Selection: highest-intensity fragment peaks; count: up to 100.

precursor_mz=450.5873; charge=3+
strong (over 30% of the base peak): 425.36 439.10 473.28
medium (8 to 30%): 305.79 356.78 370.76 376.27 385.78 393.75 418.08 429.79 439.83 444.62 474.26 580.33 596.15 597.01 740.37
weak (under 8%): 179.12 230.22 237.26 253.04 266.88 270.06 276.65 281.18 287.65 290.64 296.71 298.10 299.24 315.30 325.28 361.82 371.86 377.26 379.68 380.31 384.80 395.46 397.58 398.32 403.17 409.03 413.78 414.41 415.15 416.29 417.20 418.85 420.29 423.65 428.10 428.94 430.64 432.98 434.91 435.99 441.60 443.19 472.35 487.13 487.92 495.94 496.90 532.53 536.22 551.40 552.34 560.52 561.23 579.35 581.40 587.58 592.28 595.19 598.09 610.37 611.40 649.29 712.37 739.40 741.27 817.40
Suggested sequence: [TMT6plex]-GVGHC[Carbamidomethyl]HPK[TMT6plex]
How sure: 0.99
Mods: a TMT 6/10/11-plex tag on the N-terminus, carbamidomethylation on C5 and a TMT 6/10/11-plex tag on K8
Precursor mass error: -2.9 ppm
Explained intensity: 61%
Bond coverage: 5 of 7
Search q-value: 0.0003
Precursor neutral mass: 1348.740 Da
Stretches of unproven order: G1-G3
Interpreted peaks:
290.64: b4++
305.79: y3++
370.76: b5++
376.27: y1
385.78: y4++
425.36: b3-H2O
439.10: b6++
443.19: b3
444.62: prec-H2O+++
473.28: y2
474.26: y2 isotope
580.33: b4
581.40: b4 isotope
610.37: y3
611.40: y3 isotope
740.37: b5
741.27: b5 isotope

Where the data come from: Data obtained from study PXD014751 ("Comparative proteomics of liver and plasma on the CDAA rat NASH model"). Organism(s): Rattus norvegicus. The sample: strain: Han Wistar (RjHan:WI); time: 12 weeks on diet; diet: CDAA and CSAA animals mixed in one TMT plex. Peptides were produced with trypsin as the protease. Instrument: Orbitrap Fusion Lumos, CID. Fragment masses are of low resolution, good to about 0.5 m/z.